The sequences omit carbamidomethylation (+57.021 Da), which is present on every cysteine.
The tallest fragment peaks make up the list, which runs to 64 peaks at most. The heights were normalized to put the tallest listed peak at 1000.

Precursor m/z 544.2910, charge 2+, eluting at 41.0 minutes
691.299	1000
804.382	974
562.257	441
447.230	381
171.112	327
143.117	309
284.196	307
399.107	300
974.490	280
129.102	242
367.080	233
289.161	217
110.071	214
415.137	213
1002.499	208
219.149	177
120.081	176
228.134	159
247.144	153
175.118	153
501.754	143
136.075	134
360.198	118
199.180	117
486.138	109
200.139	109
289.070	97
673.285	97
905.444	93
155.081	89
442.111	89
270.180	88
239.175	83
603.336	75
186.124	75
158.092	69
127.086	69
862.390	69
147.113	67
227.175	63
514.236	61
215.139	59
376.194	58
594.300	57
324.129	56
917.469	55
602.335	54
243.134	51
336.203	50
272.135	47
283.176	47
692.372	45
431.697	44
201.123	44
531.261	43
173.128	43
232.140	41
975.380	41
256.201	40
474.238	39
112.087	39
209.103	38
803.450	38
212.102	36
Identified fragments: 175.118 = y1; 289.161 = y2; 376.194 = y3; 447.230 = y4; 562.257 = y5; 691.299 = y6; 804.382 = y7; 917.469 = y8; 974.490 = y9; 171.112 = b2; 284.196 = b3; 158.092 = y1-NH3; 272.135 = y2-NH3; 673.285 = y6-H2O; 143.117 = a2; 256.201 = a3; 199.180 = int. II-CO; 215.139 = int. IE-CO; 227.175 = int. II; 243.134 = int. IE; 112.087 = Imm-R-NH3
First choice: LGIIEDASNR (prob. 99%)
Modified residues: none | Calculated mass: 1086.5669 Da | Intensity explained: 54% | Cleavages seen: 9 of 9 | Precursor neutral mass: 1086.567 Da | Order not fixed by the main ion series: none

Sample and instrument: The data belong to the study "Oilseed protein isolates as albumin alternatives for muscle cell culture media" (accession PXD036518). Sample conditions: organism: Brassica napus; material: rapeseed protein isolate; extract: alkaline extraction, acid precipitation, soluble at pH 7.2, ultrafiltration 3 kDa. Digestion of the proteins employed trypsin. Spectra from Orbitrap Exploris 480, fragmentation method HCD.